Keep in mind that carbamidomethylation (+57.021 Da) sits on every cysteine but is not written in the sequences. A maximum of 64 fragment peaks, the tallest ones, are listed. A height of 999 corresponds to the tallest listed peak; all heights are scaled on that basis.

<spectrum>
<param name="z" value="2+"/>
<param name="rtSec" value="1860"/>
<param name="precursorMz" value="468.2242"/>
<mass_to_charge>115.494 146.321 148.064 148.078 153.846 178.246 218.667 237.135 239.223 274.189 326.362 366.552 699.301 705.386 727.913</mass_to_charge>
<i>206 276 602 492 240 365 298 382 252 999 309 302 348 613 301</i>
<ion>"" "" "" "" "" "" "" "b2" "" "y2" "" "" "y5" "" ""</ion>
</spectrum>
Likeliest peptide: VHM[Oxidation]YDVR 90%
Elemental formula: C40H62N12O12S
Monoisotopic mass: 934.4331 Da
Precursor error: +0.8 ppm
Share of listed intensity explained: 29%
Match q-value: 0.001
Source protein: WD_REPEATS_REGION domain-containing protein (dyci-1, O45087)
Position in protein: 604-610
Organism: Caenorhabditis elegans
Order not shown by the fragments: V1-H2, M3-D5, V6-R7

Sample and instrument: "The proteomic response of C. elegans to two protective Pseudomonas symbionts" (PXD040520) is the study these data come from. Origin (species): Caenorhabditis elegans. Conditions of this sample: material: whole body; genotype: wild type; treatment: Pseudomonas lurida MYb11; time: 12 h post L4 (young adult); medium: peptone-free medium plates. Enzyme: trypsin. Run on Orbitrap Fusion Lumos, fragmented with HCD.